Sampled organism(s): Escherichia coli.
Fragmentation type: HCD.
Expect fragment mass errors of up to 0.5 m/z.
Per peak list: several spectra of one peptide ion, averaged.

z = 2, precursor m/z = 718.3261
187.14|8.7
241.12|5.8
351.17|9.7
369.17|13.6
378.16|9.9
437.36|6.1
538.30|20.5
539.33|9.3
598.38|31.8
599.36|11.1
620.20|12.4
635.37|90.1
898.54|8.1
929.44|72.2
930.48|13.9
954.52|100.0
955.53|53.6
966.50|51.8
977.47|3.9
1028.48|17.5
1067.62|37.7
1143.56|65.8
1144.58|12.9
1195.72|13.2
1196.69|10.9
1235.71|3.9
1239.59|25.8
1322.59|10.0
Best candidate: YEDVYMPEVYK
Match probability: 0.99
Mods: none
Elemental formula: C67H94N12O21S
Theoretical neutral mass: 1434.6377 Da
Matched intensity: 42%
Backbone bonds with an ion: 5 of 10
Residues the ladder does not order: Y1-E2, Y5-M6, E8-K11
Fragment matches:
187.14|8.7 (n/a)
241.12|5.8 (n/a)
351.17|9.7 (n/a)
369.17|13.6 (n/a)
378.16|9.9 (n/a)
437.36|6.1 (n/a)
538.30|20.5 (y_4)
539.33|9.3 (y_4 iso1)
598.38|31.8 (n/a)
599.36|11.1 (n/a)
620.20|12.4 (n/a)
635.37|90.1 (y_5)
898.54|8.1 (b_7)
929.44|72.2 (y_7)
930.48|13.9 (y_7 iso1)
954.52|100.0 (n/a)
955.53|53.6 (n/a)
966.50|51.8 (n/a)
977.47|3.9 (n/a)
1028.48|17.5 (y_8)
1067.62|37.7 (n/a)
1143.56|65.8 (y_9)
1144.58|12.9 (y_9 iso1)
1195.72|13.2 (n/a)
1196.69|10.9 (n/a)
1235.71|3.9 (n/a)
1239.59|25.8 (n/a)
1322.59|10.0 (n/a)